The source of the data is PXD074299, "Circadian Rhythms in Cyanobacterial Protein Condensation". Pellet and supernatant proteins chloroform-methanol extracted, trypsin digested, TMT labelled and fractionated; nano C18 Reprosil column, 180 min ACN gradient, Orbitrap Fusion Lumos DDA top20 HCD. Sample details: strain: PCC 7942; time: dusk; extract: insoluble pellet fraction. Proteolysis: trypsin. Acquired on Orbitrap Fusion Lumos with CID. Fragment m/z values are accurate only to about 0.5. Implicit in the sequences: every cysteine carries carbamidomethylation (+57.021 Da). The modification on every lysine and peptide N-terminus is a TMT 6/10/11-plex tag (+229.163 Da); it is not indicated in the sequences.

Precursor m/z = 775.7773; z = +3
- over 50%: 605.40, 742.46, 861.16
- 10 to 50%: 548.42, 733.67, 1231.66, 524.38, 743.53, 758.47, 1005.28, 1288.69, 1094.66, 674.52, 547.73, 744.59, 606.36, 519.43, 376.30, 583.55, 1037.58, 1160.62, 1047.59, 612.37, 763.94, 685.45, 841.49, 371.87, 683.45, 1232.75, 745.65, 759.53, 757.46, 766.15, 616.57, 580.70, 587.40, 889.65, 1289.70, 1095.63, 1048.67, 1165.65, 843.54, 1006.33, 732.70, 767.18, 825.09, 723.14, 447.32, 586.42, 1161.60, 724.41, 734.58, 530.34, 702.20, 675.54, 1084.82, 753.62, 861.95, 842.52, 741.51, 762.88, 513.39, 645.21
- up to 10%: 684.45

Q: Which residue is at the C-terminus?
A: Lysine, written K.

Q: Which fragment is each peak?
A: 376.30 y1 +K | 447.32 y2 +A | 548.42 y3 +T | 605.40 y4 +G | 742.46 y5 +H | 371.87 y5(2+) | 841.49 y6 +V | 1037.58 y8 +PV | 519.43 y8(2+) | 1094.66 y9 +G | 1165.65 y10 +A | 583.55 y10(2+) | 1005.28 y18(2+) | 513.39 b3 +SPV | 612.37 b4 +V | 683.45 b5 +A | 843.54 b6 +C | 1047.59 b8 +FG | 524.38 b8(2+) | 1160.62 b9 +I | 1231.66 b10 +A | 616.57 b10(2+) | 1288.69 b11 +G | 861.16 b15(2+) | 889.65 b16(2+) +G | 530.34 y3-H2O | 587.40 y4-H2O | 724.41 y5-H2O | 606.36 y4 13C | 684.45 b5 13C | 743.53 y5 13C | 842.52 y6 13C | 1048.67 b8 13C | 1095.63 y9 13C | 1161.60 b9 13C | 1232.75 b10 13C | 1289.70 b11 13C

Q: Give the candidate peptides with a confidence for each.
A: SPVVACFGIAGPVVHGTAK - firm

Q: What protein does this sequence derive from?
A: Glucokinase (glk, Q31RR6), residues 61 to 79.

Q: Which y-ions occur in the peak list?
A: y1, y2, y3, y4, y5, y6, y8, y9, y10 and y18.

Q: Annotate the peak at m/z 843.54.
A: The m/z 843.54 peak is b6, meaning the first 6 residues (SPVVAC), charge 1+.

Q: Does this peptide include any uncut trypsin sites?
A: Zero.